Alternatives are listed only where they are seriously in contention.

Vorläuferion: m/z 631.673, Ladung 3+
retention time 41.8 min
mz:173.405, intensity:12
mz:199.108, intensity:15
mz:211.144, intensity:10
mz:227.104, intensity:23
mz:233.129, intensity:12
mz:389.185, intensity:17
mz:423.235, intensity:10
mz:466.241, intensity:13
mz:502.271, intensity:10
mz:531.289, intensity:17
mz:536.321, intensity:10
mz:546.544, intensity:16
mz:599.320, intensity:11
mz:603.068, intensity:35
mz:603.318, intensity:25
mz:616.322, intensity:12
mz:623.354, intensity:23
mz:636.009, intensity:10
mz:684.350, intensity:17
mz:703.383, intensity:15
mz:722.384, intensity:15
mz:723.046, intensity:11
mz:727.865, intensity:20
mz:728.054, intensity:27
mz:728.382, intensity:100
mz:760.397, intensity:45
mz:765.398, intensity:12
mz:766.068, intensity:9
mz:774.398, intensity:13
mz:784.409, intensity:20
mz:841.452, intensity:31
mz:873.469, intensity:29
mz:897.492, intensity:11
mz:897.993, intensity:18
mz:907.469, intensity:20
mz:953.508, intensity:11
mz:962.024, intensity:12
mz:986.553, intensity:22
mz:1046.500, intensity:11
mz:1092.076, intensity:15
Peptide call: MREIPFVLFGATGDLAR
Posterior probability: 90%
Close rivals: none in contention
Calculated mass: 1891.9978 Da | Intensity explained: 22% | Backbone bonds with an ion: 6 of 16 | Protein: Glucose-6-phosphate 1-dehydrogenase (zwf1, A0A0D8FXE6) | Species: Ferrimicrobium acidiphilum | Observed mass: 1891.997 Da | Order not shown by the fragments: M1-F6, A11-T12, G13-R17
Ions assigned: y(10)-NH3^2 = 502.27, y(5) = 531.29, y(7) = 703.38, y(8) = 760.40, b(6) = 774.40, b(7) = 873.47, y(9) = 907.47, b(8) = 986.55

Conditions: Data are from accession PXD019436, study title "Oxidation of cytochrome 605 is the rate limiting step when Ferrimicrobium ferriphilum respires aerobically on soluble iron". Source species: Ferrimicrobium acidiphilum DSM 19497. Conditions of this sample: strain: DSM 19497; material: cells. Peptides were produced with trypsin as the protease. Acquisition details: instrument Orbitrap Fusion, fragmentation HCD.